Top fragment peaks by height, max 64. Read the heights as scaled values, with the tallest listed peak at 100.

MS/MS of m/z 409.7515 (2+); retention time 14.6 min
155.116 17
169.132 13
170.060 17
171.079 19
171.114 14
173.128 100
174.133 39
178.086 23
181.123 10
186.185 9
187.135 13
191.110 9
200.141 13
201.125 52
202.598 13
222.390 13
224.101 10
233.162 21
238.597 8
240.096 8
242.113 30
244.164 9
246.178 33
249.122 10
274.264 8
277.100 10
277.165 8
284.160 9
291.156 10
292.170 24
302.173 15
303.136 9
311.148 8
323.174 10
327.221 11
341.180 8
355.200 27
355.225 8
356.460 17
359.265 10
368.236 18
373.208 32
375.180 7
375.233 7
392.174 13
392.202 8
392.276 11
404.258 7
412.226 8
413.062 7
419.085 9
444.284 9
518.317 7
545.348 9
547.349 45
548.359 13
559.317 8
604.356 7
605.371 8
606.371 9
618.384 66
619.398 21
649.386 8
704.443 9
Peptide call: SLASTLVK (99%)
Elemental formula: C36H67N9O12
Calculated monoisotopic mass: 817.4909 Da
Mass error: -3.0 ppm
Bonds covered: 4 of 7
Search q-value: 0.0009
Neutral mass: 817.488 Da
Residues whose order the peaks leave open: S1-L2, S4-T5, V7-K8
Explained peaks: 173.128 a2; 201.125 b2; 244.164 a3; 246.178 y2; 284.160 internal STL-H2O; 302.173 internal STL; 341.180 b4-H2O; 359.265 y3; 373.208 internal LAST; 547.349 y5; 548.359 y5 13C; 618.384 y6; 619.398 y6 13C

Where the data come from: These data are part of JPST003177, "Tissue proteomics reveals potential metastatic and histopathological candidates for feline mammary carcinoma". The study profiles the tissue proteome of feline mammary carcinoma to find candidate markers of metastasis and of histological grade and type. Tumour tissues from cats with metastatic and non-metastatic carcinoma, of various grades and types, were analysed by shotgun LC-MS/MS, with control tissues for comparison. Most samples were injected several times. The sample: organism: Felis catus; health: feline mammary carcinoma. Proteolytic enzyme: trypsin.